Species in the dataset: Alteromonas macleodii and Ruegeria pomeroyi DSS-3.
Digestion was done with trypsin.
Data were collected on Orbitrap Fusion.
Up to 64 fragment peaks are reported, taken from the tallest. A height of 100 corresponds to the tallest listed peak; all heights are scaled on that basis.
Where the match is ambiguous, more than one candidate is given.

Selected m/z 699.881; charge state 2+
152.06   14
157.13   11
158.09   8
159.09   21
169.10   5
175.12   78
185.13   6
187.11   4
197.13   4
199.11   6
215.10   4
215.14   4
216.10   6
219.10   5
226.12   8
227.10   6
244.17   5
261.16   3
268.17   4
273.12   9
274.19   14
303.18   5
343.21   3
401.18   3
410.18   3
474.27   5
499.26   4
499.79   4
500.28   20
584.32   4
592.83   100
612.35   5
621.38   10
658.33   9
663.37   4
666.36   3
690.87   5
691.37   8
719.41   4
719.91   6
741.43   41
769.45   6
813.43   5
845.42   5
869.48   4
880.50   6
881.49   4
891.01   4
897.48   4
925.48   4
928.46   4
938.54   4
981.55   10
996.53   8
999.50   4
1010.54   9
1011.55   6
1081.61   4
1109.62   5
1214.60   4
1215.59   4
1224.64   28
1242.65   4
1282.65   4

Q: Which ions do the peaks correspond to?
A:
  175.12 y1
  474.27 y4
  741.43 y7
  499.79 y9++
  592.83 y10++
  215.10 b2
  401.18 b3
  658.33 b5
  925.48 b8
  996.53 b9
  1109.62 b10
  1224.64 b11
  158.09 y1-NH3
  273.12 y2-NH3
  880.50 y8-NH3
  981.55 y9-NH3
  584.32 y10-NH3++
  1282.65 y11-NH3
  187.11 a2
  1081.61 a10
  690.87 parent-H2O++
  691.37 parent-NH3++
  157.13 internal AI-CO
  169.10 internal PA
  185.13 internal AI
  268.17 internal PAV
  159.09 imm(W)

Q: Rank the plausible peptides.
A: VDWTRPAVAIDR, high